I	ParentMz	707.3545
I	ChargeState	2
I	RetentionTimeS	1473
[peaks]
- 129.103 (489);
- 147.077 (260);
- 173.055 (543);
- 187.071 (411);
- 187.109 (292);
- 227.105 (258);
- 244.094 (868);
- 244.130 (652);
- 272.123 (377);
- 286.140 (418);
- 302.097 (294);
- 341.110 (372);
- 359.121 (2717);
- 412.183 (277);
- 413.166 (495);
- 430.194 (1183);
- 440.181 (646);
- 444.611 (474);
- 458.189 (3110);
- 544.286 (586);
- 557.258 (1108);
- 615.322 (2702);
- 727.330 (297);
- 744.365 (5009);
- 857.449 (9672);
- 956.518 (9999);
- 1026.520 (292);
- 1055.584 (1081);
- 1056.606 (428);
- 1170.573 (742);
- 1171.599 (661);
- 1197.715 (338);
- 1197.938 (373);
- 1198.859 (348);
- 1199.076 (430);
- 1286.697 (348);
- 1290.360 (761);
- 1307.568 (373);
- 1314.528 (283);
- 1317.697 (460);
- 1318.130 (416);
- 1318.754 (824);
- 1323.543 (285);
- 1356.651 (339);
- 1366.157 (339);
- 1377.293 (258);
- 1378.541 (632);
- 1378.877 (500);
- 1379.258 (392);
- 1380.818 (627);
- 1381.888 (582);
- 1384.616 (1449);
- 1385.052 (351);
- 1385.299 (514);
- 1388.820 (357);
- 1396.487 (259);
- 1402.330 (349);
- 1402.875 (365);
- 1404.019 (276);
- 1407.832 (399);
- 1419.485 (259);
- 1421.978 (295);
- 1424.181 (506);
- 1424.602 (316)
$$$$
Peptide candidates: {"GDADVVIEARSGPQ": "99%"}
Theoretical neutral mass: 1412.6896 Da
Precursor error: +3.4 ppm
Cleavages seen: 11 of 13
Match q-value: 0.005
Source protein: Neuropeptide-Like Protein (nlp-20, Q94233)
Organism: Caenorhabditis elegans
Observed mass: 1412.694 Da
Ions assigned: 147.077 is y1; 244.130 is y2; 544.286 is y5; 615.322 is y6; 744.365 is y7; 857.449 is y8; 956.518 is y9; 1055.584 is y10; 173.055 is b2; 244.094 is b3; 359.121 is b4; 458.189 is b5; 557.258 is b6; 1026.520 is b10; 1170.573 is b12; 227.105 is y2-NH3; 727.330 is y7-NH3; 341.110 is b4-H2O; 440.181 is b5-H2O; 430.194 is a5; 187.071 is DA internal; 286.140 is ADV internal; 302.097 is DAD internal

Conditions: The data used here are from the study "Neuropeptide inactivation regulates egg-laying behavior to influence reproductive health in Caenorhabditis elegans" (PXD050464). The biological material was derived from Caenorhabditis elegans. The study uses mass spectrometry-based peptidomics of whole C. elegans to screen for neuropeptidases and profile their in vivo specificity against endogenous neuropeptides. NEP-2, a neprilysin ortholog, was identified as regulating specific neuropeptides, including those of the egg-laying circuit. Sample details: material: whole worms (adult hermaphrodites); time: day 2 adult; extract: acidified methanol, hexane delipidated, size-exclusion >700 Da, C18 desalted (endogenous peptides). Measurement was carried out with no protease digestion. Which instrument? Q Exactive.